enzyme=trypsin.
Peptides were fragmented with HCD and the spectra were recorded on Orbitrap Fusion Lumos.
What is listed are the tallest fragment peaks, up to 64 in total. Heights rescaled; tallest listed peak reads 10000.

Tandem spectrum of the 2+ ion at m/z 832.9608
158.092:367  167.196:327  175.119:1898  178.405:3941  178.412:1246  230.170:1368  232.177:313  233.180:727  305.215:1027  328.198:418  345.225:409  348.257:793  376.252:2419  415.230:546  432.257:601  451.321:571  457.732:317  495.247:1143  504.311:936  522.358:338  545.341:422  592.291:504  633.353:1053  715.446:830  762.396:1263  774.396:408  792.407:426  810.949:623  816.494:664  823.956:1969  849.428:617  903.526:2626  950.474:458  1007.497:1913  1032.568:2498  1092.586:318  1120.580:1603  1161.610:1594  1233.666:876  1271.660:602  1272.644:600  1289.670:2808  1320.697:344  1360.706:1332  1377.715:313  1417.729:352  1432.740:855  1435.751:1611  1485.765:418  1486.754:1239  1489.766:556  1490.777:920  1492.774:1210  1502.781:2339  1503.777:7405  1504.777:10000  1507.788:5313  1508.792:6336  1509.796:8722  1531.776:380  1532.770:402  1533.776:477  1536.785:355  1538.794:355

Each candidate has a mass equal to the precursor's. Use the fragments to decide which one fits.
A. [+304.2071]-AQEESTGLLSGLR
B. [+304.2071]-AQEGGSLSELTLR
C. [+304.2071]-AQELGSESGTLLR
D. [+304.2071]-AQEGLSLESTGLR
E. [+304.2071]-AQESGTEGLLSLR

Choose A, [+304.2071]-AQEESTGLLSGLR. For the b and y ions, the match counts are 21 for A, 9 for B, 9 for C, 11 for D and 10 for E.

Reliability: 99%
Peak labels: 158.092 = y1-NH3 | 175.119 = y1 | 305.215 = whole tag | 328.198 = y3-NH3 | 345.225 = y3 | 348.257 = a1 | 376.252 = b1 | 415.230 = y4-NH3 | 432.257 = y4 | 504.311 = b2 | 545.341 = y5 | 633.353 = b3 | 715.446 = y7 | 762.396 = b4 | 816.494 = y8 | 823.956 = p-H2O 2+ | 849.428 = b5 | 903.526 = y9 | 950.474 = b6 | 1007.497 = b7 | 1032.568 = y10 | 1092.586 = a8 | 1120.580 = b8 | 1161.610 = y11 | 1233.666 = b9 | 1271.660 = y12-H2O | 1272.644 = y12-NH3 | 1289.670 = y12 | 1320.697 = b10 | 1377.715 = b11